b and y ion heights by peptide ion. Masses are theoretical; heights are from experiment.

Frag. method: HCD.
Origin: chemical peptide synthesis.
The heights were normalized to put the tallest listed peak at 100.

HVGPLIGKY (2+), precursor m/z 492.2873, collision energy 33
(182.081, 34) y1
(237.135, 100) b2
(294.156, 19) b3
(297.186, 4) y5^2
(310.176, 34) y2
(367.198, 40) y3
(391.209, 2) b4
(480.282, 12) y4
(504.293, 58) b5
(593.366, 2) y5
(617.377, 55) b6
(674.398, 35) b7
(690.419, 6) y6
(747.440, 39) y7
(802.493, 6) b8
(846.508, 12) y8

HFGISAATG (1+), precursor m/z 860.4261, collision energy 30
(285.135, 100) b2
(342.156, 40) b3
(455.240, 55) b4
(542.272, 13) b5
(613.309, 36) b6
(684.346, 40) b7
(785.394, 18) b8

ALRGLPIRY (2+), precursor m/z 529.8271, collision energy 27
(182.081, 29) y1
(185.128, 17) b2
(304.698, 18) b6^2
(338.182, 6) y2
(341.230, 25) b3
(437.767, 11) y7^2
(439.290, 100) b8^2
(451.266, 4) y3
(494.309, 12) y8^2
(511.335, 34) b5
(548.319, 44) y4
(661.403, 8) y5
(718.425, 58) y6
(721.472, 32) b7

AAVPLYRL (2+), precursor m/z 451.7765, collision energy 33
(143.081, 15) b2
(242.150, 3) b3
(288.203, 5) y2
(331.205, 36) y5^2
(380.739, 2) y6^2
(451.266, 32) y3
(564.350, 23) y4
(661.403, 100) y5
(760.472, 5) y6

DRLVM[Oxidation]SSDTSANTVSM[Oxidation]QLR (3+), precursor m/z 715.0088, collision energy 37
(175.119, 68) y1
(288.203, 16) y2
(316.165, 9) b5^2
(359.681, 11) b6^2
(385.219, 9) b3
(416.262, 21) y3
(484.288, 51) b4
(563.297, 11) y4
(631.323, 48) b5
(650.329, 100) y5
(718.355, 16) b6
(749.397, 41) y6
(805.387, 25) b7
(850.445, 22) y7
(920.414, 51) b8
(964.488, 19) y8
(1021.462, 14) b9
(1108.494, 16) b10
(1179.531, 22) b11
(1293.574, 12) b12

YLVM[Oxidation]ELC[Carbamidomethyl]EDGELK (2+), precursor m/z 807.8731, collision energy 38
(147.113, 22) y1
(260.197, 36) y2
(277.155, 100) b2
(376.223, 12) b3
(389.239, 5) y3
(446.261, 50) y4
(523.258, 3) b4
(561.288, 25) y5
(652.301, 2) b5
(690.330, 16) y6
(850.361, 34) y7
(963.445, 22) y8
(1092.488, 20) y9
(1239.523, 6) y10
(1338.592, 2) y11

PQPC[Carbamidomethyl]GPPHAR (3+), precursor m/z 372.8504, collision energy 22
(175.119, 2) y1
(226.119, 30) b2
(246.156, 2) y2
(289.164, 3) y5^2
(317.675, 3) y6^2
(383.215, 4) y3
(397.690, 7) y7^2
(446.216, 100) y8^2
(480.268, 15) y4
(540.224, 9) b5
(577.320, 4) y5
(634.342, 16) y6
(794.373, 7) y7

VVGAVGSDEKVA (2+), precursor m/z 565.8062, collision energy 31
(189.123, 9) y2
(199.144, 55) b2
(256.166, 40) b3
(317.218, 12) y3
(327.203, 58) b4
(426.271, 8) b5
(446.261, 11) y4
(516.272, 8) y11^2
(648.320, 8) y6
(705.341, 46) y7
(804.410, 33) y8
(814.394, 5) b9
(875.447, 9) y9
(932.468, 100) y10
(942.489, 7) b10
(1031.537, 8) y11

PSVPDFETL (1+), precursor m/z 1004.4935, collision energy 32
(185.092, 20) b2
(233.150, 12) y2
(284.160, 16) b3
(381.213, 6) b4
(496.240, 12) b5
(509.261, 5) y4
(643.309, 7) b6
(721.340, 100) y6
(772.351, 8) b7
(820.409, 12) y7
(873.399, 5) b8